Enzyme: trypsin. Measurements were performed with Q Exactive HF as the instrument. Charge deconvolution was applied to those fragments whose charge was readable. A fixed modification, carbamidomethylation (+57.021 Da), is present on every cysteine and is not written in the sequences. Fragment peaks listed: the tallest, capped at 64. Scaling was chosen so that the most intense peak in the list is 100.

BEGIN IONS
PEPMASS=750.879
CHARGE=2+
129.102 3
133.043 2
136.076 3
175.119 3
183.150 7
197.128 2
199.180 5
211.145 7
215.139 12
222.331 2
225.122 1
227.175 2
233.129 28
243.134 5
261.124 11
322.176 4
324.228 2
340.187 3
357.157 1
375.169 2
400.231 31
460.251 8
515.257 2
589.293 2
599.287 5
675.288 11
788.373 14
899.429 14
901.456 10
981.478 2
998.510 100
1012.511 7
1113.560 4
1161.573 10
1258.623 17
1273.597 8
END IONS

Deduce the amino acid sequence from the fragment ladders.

The precursor sits at m/z 750.879 with charge 2+, so the neutral mass is 1499.743 Da.

In the y series, reading runs from the C-terminus and begins at water plus a proton (19.018):
y1 175.119: +156.101 = R
y3 400.231: +225.112 = a gap (could be P + Q, in either order)
y4 515.257: +115.026 = D
y5 675.288: +160.031 = C(+57.02)
y6 788.373: +113.085 = L/I
y7 901.456: +113.083 = L/I
y8 998.510: +97.054 = P
y9 1161.573: +163.063 = Y
y10 1258.623: +97.050 = P
From the last y ion to the intact peptide (MH+): 242.13 = a gap (could be E + L/I, or K + N, in either order)

The b ions, taken from the N-terminus, build up from a proton (1.007):
b2 243.134: +242.127 = a gap (could be E + L/I, or K + N, in either order)
b3 340.187: +97.053 = P

Combined: [242.127 Da]PYPLLCD[225.112 Da]R. These steps give only the mass of each gap. Leu and Ile weigh the same, so both are written L.

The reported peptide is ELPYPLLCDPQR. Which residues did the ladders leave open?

- EL: calculated 242.127, observed 242.127
- PQ: calculated 225.111, observed 225.112
Peptide mass: 1499.744 Da (calculated).

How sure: very strong
Annotation: Imm-C(cam) at 133.043; Imm-Y at 136.076; y1 at 175.119; internal LP-CO at 183.150; internal LL-CO at 199.180; internal LP at 211.145; a2 at 215.139; b2-H2O at 225.122; internal LL at 227.175; internal PY-CO at 233.129; b2 at 243.134; internal PY at 261.124; b3-H2O at 322.176; internal PLL at 324.228; b3 at 340.187; y3 at 400.231; y4 at 515.257; internal PLLCD at 599.287; y5 at 675.288; y6 at 788.373; y7 at 901.456; y8-NH3 at 981.478; y8 at 998.510; y9 at 1161.573; y10 at 1258.623